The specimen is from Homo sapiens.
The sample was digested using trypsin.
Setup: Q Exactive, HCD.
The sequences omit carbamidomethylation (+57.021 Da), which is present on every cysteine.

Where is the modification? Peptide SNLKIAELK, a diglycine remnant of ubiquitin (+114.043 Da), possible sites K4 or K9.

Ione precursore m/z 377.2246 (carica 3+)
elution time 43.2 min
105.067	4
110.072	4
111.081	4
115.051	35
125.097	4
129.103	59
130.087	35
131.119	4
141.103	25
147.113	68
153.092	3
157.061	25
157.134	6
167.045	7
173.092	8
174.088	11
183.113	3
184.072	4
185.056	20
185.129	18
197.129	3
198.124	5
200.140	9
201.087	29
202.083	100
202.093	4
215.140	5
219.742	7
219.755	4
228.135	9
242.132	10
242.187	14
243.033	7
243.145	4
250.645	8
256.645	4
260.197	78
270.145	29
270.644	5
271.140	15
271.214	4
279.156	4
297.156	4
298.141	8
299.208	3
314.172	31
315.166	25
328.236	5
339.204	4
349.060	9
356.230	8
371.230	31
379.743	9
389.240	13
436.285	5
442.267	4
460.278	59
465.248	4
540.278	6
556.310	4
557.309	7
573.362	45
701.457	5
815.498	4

On the basis of y1 at 147.113, y2 at 260.197 and y4 at 460.278, the site that fits is K4, not K9. The modification is assigned to K4: SNLK[+114.0429]IAELK.

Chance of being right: 99%
Assigned peaks: y1 +K = 147.113, y2 +L = 260.197, y3 +E = 389.240, y4 +A = 460.278, y5 +I = 573.362, y6 +K[+114.0429] = 815.498, b2 +SN = 202.083, b3 +L = 315.166, b4 +K[+114.0429] = 557.309, b4(2+) = 279.156, y1-H2O = 129.103, y1-NH3 = 130.087, y2-H2O = 242.187, y3-H2O = 371.230, y4-H2O = 442.267, b2-H2O = 184.072, b2-NH3 = 185.056, b3-H2O = 297.156, b3-NH3 = 298.141, b4-NH3 = 540.278, b4-NH3(2+) = 270.644, a2 = 174.088, int. IA-CO = 157.134, int. AE-CO = 173.092, int. IA = 185.129, int. NL-CO = 200.140, int. AE = 201.087, int. NL = 228.135, int. IAE = 314.172, int. LK[+114.0429]-CO = 328.236, int. LK[+114.0429] = 356.230, int. K[+114.0429]IAE = 556.310